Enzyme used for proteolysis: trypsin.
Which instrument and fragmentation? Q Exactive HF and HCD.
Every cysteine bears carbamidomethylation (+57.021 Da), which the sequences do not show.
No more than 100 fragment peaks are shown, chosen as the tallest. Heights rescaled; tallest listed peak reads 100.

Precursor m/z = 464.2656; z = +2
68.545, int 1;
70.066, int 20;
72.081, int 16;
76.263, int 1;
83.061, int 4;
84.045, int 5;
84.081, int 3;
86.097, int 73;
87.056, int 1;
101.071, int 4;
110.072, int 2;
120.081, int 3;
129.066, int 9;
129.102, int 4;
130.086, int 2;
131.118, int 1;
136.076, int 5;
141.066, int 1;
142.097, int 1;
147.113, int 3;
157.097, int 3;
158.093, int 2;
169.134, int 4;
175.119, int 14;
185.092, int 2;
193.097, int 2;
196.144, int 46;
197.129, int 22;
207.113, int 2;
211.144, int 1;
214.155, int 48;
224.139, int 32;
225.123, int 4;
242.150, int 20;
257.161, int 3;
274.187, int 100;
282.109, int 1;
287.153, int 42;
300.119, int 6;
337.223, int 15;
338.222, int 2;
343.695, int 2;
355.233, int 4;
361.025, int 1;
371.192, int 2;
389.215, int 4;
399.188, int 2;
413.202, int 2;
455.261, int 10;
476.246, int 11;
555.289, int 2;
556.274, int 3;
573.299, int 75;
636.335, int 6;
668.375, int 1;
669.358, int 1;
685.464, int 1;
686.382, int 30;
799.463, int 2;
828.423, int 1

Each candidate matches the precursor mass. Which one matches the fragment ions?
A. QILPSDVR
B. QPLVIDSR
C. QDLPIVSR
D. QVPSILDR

A fits best.

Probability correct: 0.99
Peak assignments: 70.066 immonium P; 72.081 immonium V; 84.045 immonium Q-NH3; 86.097 immonium L/I; 101.071 a1; 157.097 int. PS-CO; 158.093 y1-NH3; 175.119 y1; 185.092 int. PS; 211.144 int. LP; 214.155 a2; 224.139 b2-H2O; 225.123 b2-NH3; 242.150 b2; 257.161 y2-NH3; 274.187 y2; 282.109 int. PSD-H2O; 287.153 y5 2+; 300.119 int. PSD; 337.223 b3-H2O; 343.695 y6 2+; 355.233 b3; 389.215 y3; 399.188 int. PSDV; 413.202 int. LPSD; 455.261 precursor-H2O 2+; 476.246 y4; 555.289 y5-H2O; 556.274 y5-NH3; 573.299 y5; 636.335 b6-H2O; 668.375 y6-H2O; 669.358 y6-NH3; 686.382 y6; 799.463 y7